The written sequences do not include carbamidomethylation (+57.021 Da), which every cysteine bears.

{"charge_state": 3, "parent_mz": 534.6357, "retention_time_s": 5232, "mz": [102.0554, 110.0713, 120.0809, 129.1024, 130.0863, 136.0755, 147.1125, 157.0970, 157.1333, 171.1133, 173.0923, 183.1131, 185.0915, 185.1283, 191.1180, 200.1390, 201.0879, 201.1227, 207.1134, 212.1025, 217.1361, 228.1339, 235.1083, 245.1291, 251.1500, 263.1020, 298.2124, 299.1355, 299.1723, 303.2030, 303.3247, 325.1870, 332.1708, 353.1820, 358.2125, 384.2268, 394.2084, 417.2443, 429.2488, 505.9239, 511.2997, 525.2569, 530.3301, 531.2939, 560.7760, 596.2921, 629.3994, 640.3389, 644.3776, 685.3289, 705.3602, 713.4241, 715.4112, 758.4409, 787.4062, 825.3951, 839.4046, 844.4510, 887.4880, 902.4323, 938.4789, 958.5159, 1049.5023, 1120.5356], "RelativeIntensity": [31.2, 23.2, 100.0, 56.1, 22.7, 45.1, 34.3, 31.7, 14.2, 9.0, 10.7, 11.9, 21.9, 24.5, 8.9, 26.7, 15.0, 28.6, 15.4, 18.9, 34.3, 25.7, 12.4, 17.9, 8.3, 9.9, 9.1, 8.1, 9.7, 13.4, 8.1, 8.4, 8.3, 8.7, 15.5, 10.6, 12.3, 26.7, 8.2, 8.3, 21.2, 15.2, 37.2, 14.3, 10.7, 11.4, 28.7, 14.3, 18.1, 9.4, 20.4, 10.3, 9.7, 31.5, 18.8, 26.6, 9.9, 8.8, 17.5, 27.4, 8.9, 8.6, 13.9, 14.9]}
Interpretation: GTKPFLAEEVLNGVK (99%)
Calculated monoisotopic mass: 1600.8825 Da
Precursor error: +1.8 ppm
Matched intensity: 40%
Backbone bonds with an ion: 10 of 14
Measured neutral mass: 1600.885 Da
Specificity: one end was not made by the enzyme
Order not shown by the fragments: G1-P4, G13-V14
Fragment assignments: 120.0809 -> immonium F; 129.1024 -> y1-H2O; 530.3301 -> y5; 147.1125 -> y1; 758.4409 -> y7; 102.0554 -> immonium E; 629.3994 -> y6; 417.2443 -> y4; 130.0863 -> y1-NH3; 644.3776 -> b6; 887.4880 -> y8; 358.2125 -> b7++; 531.2939 -> b5; 303.2030 -> y3; 384.2268 -> b4; 715.4112 -> b7; 844.4510 -> b8; 958.5159 -> y9; 429.2488 -> internal PFLA

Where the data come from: The proteins were cleaved with trypsin. Spectra were acquired by HCD fragmentation.